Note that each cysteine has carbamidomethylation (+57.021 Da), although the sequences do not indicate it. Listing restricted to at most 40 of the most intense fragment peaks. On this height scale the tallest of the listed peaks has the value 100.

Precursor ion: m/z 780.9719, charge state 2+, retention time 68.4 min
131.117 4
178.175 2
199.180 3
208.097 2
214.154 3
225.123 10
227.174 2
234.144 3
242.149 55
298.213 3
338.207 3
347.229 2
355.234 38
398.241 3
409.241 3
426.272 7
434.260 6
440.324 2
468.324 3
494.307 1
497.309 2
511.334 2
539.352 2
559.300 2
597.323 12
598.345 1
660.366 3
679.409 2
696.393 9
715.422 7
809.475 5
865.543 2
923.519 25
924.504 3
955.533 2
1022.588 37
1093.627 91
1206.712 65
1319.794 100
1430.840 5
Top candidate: IQLIAVNIVYSLSK [firm, 99%]
Formula: C73H125N17O20
Mass error: +0.4 ppm
Share of listed intensity explained: 94%
Backbone bonds with an ion: 11 of 13
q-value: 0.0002
Protein: SD01637p (Paip1, Q7K581)
Residues the ladder does not order: I1-Q2, S13-K14
Peaks accounted for:
131.117 4 none
178.175 2 none
199.180 3 LI-CO internal
208.097 2 none
214.154 3 a2
225.123 10 b2-NH3
227.174 2 LI internal
234.144 3 y2
242.149 55 b2
298.213 3 LIA internal
338.207 3 b3-NH3
347.229 2 y3
355.234 38 b3
398.241 3 IAVN internal
409.241 3 none
426.272 7 QLIA internal
434.260 6 y4
440.324 2 a4
468.324 3 b4
494.307 1 none
497.309 2 none
511.334 2 none
539.352 2 b5
559.300 2 none
597.323 12 y5
598.345 1 none
660.366 3 none
679.409 2 none
696.393 9 y6
715.422 7 y13-H2O^2+
809.475 5 y7
865.543 2 b8
923.519 25 y8
924.504 3 none
955.533 2 none
1022.588 37 y9
1093.627 91 y10
1206.712 65 y11
1319.794 100 y12
1430.840 5 y13-NH3

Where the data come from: The biological material was derived from Drosophila melanogaster. The sample: strain: S2 cells; material: nuclear extract; extract: immunoprecipitation eluate. The peptides result from digestion with trypsin. Instrument = Orbitrap Fusion Lumos.